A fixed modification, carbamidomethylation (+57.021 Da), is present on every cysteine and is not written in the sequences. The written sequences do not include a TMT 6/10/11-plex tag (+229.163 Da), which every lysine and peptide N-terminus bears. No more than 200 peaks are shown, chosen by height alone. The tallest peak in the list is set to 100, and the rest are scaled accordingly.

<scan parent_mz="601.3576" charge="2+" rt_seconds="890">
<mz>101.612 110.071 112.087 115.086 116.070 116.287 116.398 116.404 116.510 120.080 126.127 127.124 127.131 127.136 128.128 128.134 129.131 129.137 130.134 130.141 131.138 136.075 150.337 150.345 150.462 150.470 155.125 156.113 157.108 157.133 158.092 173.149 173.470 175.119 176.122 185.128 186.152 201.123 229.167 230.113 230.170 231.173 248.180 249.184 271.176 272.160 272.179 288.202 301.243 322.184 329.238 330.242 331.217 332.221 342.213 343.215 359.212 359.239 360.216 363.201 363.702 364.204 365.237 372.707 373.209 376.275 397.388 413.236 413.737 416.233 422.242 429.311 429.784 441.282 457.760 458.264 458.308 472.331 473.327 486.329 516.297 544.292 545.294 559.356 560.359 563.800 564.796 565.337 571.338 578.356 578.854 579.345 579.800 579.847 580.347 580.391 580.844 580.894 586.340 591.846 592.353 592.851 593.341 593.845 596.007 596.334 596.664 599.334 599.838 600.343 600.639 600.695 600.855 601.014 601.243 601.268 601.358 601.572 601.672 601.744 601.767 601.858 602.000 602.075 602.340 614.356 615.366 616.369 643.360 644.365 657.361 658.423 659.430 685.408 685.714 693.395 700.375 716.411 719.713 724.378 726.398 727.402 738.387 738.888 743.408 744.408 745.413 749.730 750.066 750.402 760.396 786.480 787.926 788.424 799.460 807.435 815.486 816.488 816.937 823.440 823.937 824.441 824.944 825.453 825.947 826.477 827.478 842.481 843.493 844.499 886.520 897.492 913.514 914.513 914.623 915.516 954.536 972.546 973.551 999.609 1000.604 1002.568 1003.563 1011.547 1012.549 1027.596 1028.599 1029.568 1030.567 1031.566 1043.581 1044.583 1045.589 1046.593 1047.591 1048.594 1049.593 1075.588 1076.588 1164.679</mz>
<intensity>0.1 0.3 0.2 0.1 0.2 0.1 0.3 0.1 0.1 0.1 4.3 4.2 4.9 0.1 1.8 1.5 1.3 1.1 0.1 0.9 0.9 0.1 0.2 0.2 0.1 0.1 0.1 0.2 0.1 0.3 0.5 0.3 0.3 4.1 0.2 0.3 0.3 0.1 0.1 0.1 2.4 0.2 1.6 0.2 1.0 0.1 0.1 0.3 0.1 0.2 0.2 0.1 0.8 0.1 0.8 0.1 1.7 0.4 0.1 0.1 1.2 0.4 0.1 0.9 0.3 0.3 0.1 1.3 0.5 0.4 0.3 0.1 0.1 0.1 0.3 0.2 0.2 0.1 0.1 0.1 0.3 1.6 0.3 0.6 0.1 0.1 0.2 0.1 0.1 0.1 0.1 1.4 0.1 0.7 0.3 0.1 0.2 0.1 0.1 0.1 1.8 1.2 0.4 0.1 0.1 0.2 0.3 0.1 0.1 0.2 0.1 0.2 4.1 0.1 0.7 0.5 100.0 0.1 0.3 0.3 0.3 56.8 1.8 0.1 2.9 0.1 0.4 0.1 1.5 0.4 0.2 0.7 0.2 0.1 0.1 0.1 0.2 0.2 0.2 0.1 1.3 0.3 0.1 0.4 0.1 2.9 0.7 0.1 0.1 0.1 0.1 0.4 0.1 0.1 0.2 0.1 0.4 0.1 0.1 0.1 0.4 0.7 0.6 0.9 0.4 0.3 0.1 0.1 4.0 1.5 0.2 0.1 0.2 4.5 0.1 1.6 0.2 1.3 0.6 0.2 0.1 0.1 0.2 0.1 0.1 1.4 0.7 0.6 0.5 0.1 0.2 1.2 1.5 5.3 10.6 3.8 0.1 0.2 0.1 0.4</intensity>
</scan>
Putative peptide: EGQVTVAIR - confident, 99%
Mods: only the fixed ones
Monoisotopic mass: 1200.7029 Da
Error: -1.9 ppm
Share of listed intensity explained: 56%
Backbone bonds with an ion: 8 of 8
Species: Chaetomium thermophilum
Measured neutral mass: 1200.701 Da
Peak identities: precursor++ at 601.358 | reporter ion at 127.131 | b_7+ at 914.513 | reporter ion at 126.127 | reporter ion at 127.124 | y_1+ at 175.119 | b_5+ at 744.408 | tag ion at 230.170 | precursor-H2O++ at 592.353 | reporter ion at 128.128 | b_1+ at 359.212 | b_7+ iso1 at 915.516 | b_3+ at 544.292 | b_4+ at 643.360 | reporter ion at 128.134 | b_8+ at 1027.596 | reporter ion at 129.131 | b_5-H2O+ at 726.398 | precursor-H2O++ iso1 at 592.851 | reporter ion at 129.137 | y_2-NH3+ at 271.176 | reporter ion at 131.138 | reporter ion at 130.141 | a_1+ at 331.217 | y_3-NH3+ at 342.213 | b_5+ iso1 at 745.413 | b_8+ iso1 at 1028.599 | y_6+ at 658.423 | y_5+ at 559.356 | y_1-NH3+ at 158.092 | b_4+ iso1 at 644.365 | a_4+ at 615.366 | y_3+ at 359.239 | y_7+ at 786.480 | b_2+ at 416.233 | AI-CO internal at 157.133 | b_5-H2O+ iso1 at 727.402 | a_3+ at 516.297 | AI internal at 185.128 | y_2+ at 288.202 | y_8-NH3+ at 826.477 | b_3+ iso1 at 545.294 | y_4+ at 458.308 | y_6+ iso1 at 659.430 | imm. R-NH3 at 112.087 | a_7+ at 886.520 | y_1+ iso1 at 176.122 | a_5+ at 716.411 | tag ion iso1 at 231.173 | y_4-NH3+ at 441.282 | TVA internal at 272.160 | y_1-H2O+ at 157.108 | b_1+ iso1 at 360.216 | a_4+ iso1 at 616.369 | reporter ion at 130.134 | VT internal at 201.123 | b_7-NH3+ at 897.492 | y_5+ iso1 at 560.359 | y_8-NH3+ iso1 at 827.478 | y_2-NH3+ iso1 at 272.179 | y_3-NH3+ iso1 at 343.215 | reporter ion at 127.136 | a_1+ iso1 at 332.221

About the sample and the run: organism=Thermochaetoides thermophila. Proteins were proteolysed with trypsin. Spectra from Q Exactive Plus, fragmentation method HCD.